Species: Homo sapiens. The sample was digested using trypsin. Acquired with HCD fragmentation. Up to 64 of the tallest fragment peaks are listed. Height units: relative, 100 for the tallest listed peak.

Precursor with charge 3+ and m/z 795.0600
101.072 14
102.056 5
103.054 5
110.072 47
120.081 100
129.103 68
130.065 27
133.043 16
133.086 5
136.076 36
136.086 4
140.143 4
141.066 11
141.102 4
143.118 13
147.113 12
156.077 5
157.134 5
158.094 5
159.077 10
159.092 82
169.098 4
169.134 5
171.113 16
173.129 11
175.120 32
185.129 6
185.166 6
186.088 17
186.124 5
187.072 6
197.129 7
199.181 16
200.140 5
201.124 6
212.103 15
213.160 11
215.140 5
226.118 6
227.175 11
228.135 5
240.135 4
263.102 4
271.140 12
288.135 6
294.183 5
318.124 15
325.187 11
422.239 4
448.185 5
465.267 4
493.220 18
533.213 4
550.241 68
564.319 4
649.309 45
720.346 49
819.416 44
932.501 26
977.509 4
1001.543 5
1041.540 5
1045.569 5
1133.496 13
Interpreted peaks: 175.120 y(1) +R; 493.220 y(4) +SAC(+57.02); 550.241 y(5) +G; 649.309 y(6) +V; 720.346 y(7) +A; 819.416 y(8) +V; 932.501 y(9) +L; 186.088 b(2) +AN; 448.185 b(4) +FD; 318.124 y(2)-NH3; 533.213 y(5)-NH3; 1133.496 b(11)-H2O; 158.094 a(2); 141.066 internal GT-H2O; 143.118 internal VA-CO; 159.077 internal GT; 171.113 internal VA; 185.166 internal LV-CO; 187.072 internal DA; 199.181 internal LL-CO; 213.160 internal LV; 227.175 internal LL; 228.135 internal AVG; 263.102 internal FD; 288.135 internal TW; 101.072 immonium Q; 120.081 immonium F; 133.043 immonium C(cam); 159.092 immonium W
Shortlist:
1) ANFDAQQFAGTWLLVAVGSAC(+57.02)R picked at isotope +1 0.90
Mods: carbamidomethylation on C21
Elemental formula: C106H160N30O31S
Calculated monoisotopic mass: 2381.1586 Da
Intensity explained: 64%
Cleavages seen: 9 of 21
Protein match: Complement component C8 gamma chain (C8G, P07360)
Position in protein: 40-61
Protein's organism: Homo sapiens